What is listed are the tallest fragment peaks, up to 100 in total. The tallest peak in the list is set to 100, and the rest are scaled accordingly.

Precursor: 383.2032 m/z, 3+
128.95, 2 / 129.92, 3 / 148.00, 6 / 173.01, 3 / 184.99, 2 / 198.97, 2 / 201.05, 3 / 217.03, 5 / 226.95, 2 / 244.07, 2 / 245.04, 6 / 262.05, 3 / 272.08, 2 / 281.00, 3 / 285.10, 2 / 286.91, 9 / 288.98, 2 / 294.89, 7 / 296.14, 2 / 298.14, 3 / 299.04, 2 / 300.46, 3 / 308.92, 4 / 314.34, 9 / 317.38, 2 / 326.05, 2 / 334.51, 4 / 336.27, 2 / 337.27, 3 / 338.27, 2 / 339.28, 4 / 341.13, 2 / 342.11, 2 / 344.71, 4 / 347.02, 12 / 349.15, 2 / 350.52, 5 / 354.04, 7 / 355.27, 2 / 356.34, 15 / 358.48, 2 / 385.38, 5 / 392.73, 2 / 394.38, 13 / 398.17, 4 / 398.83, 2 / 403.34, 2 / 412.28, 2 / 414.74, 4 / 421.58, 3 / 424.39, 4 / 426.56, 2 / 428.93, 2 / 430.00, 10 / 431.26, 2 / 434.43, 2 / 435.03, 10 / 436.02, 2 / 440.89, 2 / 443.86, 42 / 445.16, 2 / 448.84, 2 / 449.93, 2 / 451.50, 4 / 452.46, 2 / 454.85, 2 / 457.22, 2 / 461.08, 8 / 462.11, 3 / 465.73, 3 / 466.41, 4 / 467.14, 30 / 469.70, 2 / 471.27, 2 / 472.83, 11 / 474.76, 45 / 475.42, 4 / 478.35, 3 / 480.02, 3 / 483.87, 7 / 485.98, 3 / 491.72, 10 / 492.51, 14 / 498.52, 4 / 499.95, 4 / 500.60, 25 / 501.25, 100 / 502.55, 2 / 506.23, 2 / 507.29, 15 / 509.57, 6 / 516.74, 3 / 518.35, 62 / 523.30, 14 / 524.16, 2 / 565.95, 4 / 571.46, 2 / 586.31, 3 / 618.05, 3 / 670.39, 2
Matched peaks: 148.00 -> y1, 262.05 -> y2, 217.03 -> b2, 394.38 -> b7^2+, 443.86 -> b8^2+, 501.25 -> b9^2+, 491.72 -> b9-H2O^2+
Top candidate: TDKKNSLVNE (confidence 99%)
Modifications: none; Formula: C47H82N14O19; Calculated monoisotopic mass: 1146.5881 Da; Error: -0.3 ppm; Share of listed intensity explained: 26%; Bonds covered: 4 of 9; From protein: Uncharacterized protein C3D6.13c (SPBC3D6.13c, P87178); Residues: 551-560; Organism: Schizosaccharomyces pombe; Precursor neutral mass: 1146.588 Da

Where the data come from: Taxonomy: Schizosaccharomyces pombe OY26. Recorded for this sample: strain: oy26; material: whole cell lysate; extract: in-gel digest with GluC. Proteins were proteolysed with Glu-C. Instrument: LTQ Orbitrap Elite; fragmentation: CID. The fragment scans are low resolution (about ±0.5 m/z).